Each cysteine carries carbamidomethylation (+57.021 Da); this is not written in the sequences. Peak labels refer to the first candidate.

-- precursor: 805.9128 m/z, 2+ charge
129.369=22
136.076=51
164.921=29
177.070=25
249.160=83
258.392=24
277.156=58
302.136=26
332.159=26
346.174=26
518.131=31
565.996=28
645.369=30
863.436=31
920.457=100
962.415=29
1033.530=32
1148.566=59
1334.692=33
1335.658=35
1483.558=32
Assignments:
645.37 → y7
863.44 → y9 +SM
920.46 → y10 +G
1033.53 → y11 +I
1148.57 → y12 +D
1334.69 → y14 +SV
277.16 → b2 +IY
346.17 → b3-H2O
249.16 → a2
136.08 → Y immonium
Potential peptides:
1. IYSVDIGSMVAGSGVR: 0.90
Calculated monoisotopic mass: 1609.8134 Da | Share of listed intensity explained: 62% | Bond coverage: 6 of 15 | Precursor neutral mass: 1609.811 Da | Order not shown by the fragments: I1-Y2, S3-V4, S8-M9, V10-R16

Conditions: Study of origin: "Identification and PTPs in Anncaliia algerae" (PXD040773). Sample organism: Anncaliia algerae. Experimental condition: material: purified polar tubes from germinated spores; extract: sequential extract: 2.5% SDS, then 2.5% SDS with 100 mM DTT. The proteins were cleaved with trypsin. Mass spectrometer: Q Exactive HF. Fragmentation method: HCD.